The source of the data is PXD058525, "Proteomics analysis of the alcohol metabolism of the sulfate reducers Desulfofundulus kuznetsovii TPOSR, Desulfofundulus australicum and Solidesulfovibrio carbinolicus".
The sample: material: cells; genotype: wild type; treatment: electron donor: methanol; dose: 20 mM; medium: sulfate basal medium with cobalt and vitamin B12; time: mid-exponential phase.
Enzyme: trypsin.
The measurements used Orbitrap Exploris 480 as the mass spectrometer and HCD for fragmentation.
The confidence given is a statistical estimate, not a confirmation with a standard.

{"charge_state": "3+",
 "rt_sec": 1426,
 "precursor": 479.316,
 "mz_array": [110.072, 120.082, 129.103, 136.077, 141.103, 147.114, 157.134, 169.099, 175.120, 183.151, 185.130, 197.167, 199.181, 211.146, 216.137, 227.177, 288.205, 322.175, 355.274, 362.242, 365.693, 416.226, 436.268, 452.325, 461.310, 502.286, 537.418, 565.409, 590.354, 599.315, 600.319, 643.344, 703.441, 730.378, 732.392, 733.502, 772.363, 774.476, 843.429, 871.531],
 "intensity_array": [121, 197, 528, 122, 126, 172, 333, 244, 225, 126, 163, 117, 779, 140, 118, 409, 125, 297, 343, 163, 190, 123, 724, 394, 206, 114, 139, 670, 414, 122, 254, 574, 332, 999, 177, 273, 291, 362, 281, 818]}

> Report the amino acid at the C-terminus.
That is lysine (K).

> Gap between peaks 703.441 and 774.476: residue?
The observed gap, 71.035, agrees with the residue mass of alanine (A), 71.037.

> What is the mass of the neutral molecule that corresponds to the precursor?
That works out to 1434.926 Da: (m/z − 1.00728) × 3.

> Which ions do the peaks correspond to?
y8 871.531, y8++ 436.268, b5 565.409, y1-H2O 129.103, y5 590.354, b4 452.325, y7 774.476, b3 355.274, y6 703.441, b7 733.502, y4 461.310, y1 147.114, y3 362.242, a5 537.418

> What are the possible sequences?
1) KILPIPAIEVSKK	0.99

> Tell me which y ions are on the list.
y1, y3, y4, y5, y6, y7 and y8.

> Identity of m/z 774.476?
The m/z 774.476 peak is y7, meaning the last 7 residues (AIEVSKK), charge 1+.